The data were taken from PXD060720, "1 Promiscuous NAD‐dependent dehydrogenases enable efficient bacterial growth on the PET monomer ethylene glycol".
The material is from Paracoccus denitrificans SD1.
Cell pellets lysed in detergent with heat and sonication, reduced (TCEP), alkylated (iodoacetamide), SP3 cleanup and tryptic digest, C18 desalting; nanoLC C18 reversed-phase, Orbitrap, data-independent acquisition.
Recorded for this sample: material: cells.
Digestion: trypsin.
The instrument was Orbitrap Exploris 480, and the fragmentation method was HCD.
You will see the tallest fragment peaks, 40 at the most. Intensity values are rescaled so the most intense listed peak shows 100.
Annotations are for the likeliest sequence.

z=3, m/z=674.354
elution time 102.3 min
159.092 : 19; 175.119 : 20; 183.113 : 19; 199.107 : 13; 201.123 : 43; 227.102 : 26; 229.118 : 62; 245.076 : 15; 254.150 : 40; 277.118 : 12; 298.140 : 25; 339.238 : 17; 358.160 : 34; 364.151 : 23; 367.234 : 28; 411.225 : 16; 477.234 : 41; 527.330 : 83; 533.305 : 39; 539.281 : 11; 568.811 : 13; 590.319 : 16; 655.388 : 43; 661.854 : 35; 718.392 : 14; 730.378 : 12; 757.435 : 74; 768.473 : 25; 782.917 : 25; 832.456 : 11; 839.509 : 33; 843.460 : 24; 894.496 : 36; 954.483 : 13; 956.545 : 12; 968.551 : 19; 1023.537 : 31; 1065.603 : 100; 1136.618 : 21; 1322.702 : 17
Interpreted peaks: 175.12: y1, 757.44: y6, 894.50: y7, 1023.54: y8, 1136.62: y9, 568.81: y9^2, 1322.70: y10, 661.85: y10^2, 718.39: y11^2, 782.92: y12^2, 832.46: y13^2, 954.48: y15^2, 229.12: b2, 358.16: b3, 201.12: a2, 245.08: int(DE), 159.09: imm(W)
Possible identities:
1) LDEVELWLEHPSLWVR, 99%
Modified residues: none
Monoisotopic mass: 2020.0418 Da
Bonds covered: 11 of 15
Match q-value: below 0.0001
Observed mass: 2020.040 Da
Order not fixed by the main ion series: P11-V15
Likely co-fragmented peptide: ISFEIPGVLPEAIQPVGVR/3 at m/z 674.39, with 477.23: b4, 527.33: y5, 590.32: b5, 655.39: y6, 768.47: y7, 839.51: y8, 843.46: b8, 956.55: b9, 968.55: y9, 1065.60: y10